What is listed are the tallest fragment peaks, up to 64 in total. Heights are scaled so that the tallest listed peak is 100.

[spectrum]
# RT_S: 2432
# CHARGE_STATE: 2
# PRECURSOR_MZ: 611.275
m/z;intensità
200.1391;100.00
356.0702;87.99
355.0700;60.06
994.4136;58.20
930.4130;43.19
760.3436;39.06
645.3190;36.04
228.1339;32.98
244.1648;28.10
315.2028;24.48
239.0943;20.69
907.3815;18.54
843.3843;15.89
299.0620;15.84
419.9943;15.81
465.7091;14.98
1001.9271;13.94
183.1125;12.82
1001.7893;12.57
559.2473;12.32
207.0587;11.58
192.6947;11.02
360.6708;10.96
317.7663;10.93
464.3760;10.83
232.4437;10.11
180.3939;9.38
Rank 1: NLSM[Oxidation]N[Deamidated]GSADAPK
Confidence: 99%
Modifications: oxidation on M4 and deamidation on N5
Molecular formula: C48H80N14O21S
Theoretical neutral mass: 1220.5343 Da
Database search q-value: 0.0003
Protein match: Adenylate kinase (adk, Q8KD69)
Location: 184-195
Neutral mass: 1220.535 Da
Order not shown by the fragments: N1-L2, G6-D9, P11-K12
Labelled peaks:
200.1391: a2
994.4136: y10
930.4130: y10-CH4SO
760.3436: y8
645.3190: y7
228.1339: b2
244.1648: y2
315.2028: y3
907.3815: y9
843.3843: y9-CH4SO

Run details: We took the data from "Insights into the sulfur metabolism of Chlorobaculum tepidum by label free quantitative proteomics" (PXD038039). The sample is from Chlorobaculum tepidum TLS. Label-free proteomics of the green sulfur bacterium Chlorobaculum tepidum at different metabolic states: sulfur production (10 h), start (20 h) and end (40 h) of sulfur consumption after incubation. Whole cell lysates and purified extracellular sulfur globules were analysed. Conditions of this sample: material: whole cell lysate; time: 20 hours post incubation. Enzyme: trypsin. Peptides were fragmented with HCD.